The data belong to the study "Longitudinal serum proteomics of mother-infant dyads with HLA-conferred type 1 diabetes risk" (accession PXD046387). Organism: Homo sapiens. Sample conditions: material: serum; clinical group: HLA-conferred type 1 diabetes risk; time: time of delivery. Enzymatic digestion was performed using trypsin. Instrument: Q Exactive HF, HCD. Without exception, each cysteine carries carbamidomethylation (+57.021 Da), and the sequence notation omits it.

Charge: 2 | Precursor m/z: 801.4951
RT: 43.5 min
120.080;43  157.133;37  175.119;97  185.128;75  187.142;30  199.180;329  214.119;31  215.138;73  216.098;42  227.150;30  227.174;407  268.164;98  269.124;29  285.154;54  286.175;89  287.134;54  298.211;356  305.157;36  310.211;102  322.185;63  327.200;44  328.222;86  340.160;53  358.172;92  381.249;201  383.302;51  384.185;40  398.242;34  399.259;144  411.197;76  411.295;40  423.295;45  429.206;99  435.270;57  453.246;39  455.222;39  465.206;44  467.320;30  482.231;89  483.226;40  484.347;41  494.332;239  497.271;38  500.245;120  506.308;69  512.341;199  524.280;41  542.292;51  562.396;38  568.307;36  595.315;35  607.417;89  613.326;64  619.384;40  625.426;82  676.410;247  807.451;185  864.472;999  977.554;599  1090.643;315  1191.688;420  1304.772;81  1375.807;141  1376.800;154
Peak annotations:
mz,ion
175.119,y1
322.185,y2
435.270,y3
506.308,y4
619.384,y5
676.410,y6
807.451,y7
864.472,y8
977.554,y9
1090.643,y10
1191.688,y11
1304.772,y12
1375.807,y13
227.174,b2
298.211,b3
411.295,b4
512.341,b5
625.426,b6
305.157,y2-NH3
494.332,b5-H2O
607.417,b6-H2O
199.180,a2
383.302,a4
484.347,a5
157.133,int. IA-CO
185.128,int. IA
187.142,int. LT-CO
215.138,int. LT
268.164,int. ALT-H2O
286.175,int. ALT
310.211,int. LTL-H2O
328.222,int. LTL
399.259,int. IALT
120.080,imm F
1376.800,y13 isotope
Leading candidate: LIALTLLGMGLALFR
Certainty: almost certain
Calculated monoisotopic mass: 1600.9739 Da
Mass error: +1.1 ppm
Share of listed intensity explained: 79%
Bond coverage: 13 of 14
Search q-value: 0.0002
From protein: Serum paraoxonase/arylesterase 1 (PON1, P27169)
Location: 4-18
Protein's organism: Homo sapiens
Residues the ladder does not order: none